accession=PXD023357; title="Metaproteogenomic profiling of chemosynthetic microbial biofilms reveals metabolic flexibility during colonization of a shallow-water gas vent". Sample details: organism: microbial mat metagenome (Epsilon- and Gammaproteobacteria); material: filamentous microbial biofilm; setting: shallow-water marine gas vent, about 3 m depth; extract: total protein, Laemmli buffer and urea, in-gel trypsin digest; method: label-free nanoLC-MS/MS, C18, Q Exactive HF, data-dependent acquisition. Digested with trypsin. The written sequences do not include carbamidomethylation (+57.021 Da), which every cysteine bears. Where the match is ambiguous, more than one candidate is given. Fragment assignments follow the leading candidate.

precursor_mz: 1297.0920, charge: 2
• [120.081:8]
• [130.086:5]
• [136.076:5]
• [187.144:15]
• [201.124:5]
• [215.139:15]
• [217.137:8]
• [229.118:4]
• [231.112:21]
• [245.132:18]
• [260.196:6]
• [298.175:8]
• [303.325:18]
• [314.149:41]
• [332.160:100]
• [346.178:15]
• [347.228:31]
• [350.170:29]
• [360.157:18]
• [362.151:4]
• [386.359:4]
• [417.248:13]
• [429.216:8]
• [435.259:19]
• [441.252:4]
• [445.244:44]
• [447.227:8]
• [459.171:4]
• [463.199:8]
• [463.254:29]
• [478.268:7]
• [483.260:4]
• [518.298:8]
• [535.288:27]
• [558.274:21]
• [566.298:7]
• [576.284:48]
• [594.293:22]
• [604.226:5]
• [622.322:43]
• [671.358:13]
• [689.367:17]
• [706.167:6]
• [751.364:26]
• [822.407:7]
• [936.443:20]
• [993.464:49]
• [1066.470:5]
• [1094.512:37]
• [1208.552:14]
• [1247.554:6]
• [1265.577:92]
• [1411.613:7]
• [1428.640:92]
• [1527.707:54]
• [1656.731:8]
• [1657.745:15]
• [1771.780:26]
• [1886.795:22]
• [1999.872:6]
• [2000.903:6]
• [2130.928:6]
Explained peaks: {"y2+": 260.196, "y3+": 347.228, "y4+": 478.268, "y5+": 535.288, "y6+": 622.322, "y7+": 751.364, "y9+": 936.443, "y10+": 993.464, "y11+": 1094.512, "y12+": 1208.552, "y13+": 1265.577, "y14+": 1428.640, "y15+": 1527.707, "y17+": 1771.780, "y18+": 1886.795, "y19+": 1999.872, "y20+": 2130.928, "b3+": 350.170, "b4+": 463.254, "b5+": 594.293, "b7+": 822.407, "b9+": 1066.470, "b15+": 1657.745, "y1-NH3+": 130.086, "y13-H2O+": 1247.554, "y14-NH3+": 1411.613, "b2-H2O+": 231.112, "b3-H2O+": 332.160, "b4-H2O+": 445.244, "b5-H2O+": 576.284, "b6-H2O+": 689.367, "a4+": 435.259, "a5+": 566.298, "int TI-CO": 187.144, "int SI": 201.124, "int TI": 215.139, "int IM-CO": 217.137, "int LD": 229.118, "int IM": 245.132, "int TIM": 346.178, "int MLD": 360.157, "int TTIM": 447.227, "int DN(deam)EV": 459.171, "imm F": 120.081, "imm Y": 136.076}
Suggested sequence: FTTIMLDN(deam)EVYGNTGGQESGMSIK, 95%
Calculated mass: 2592.1724 Da; Mass error: -1.1 ppm; Matched intensity: 85%; Cleavages seen: 18 of 23; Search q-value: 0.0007; Precursor neutral mass: 2592.169 Da; Order taken from the database: F1-T3, N8-E9, G16-Q17, I23-K24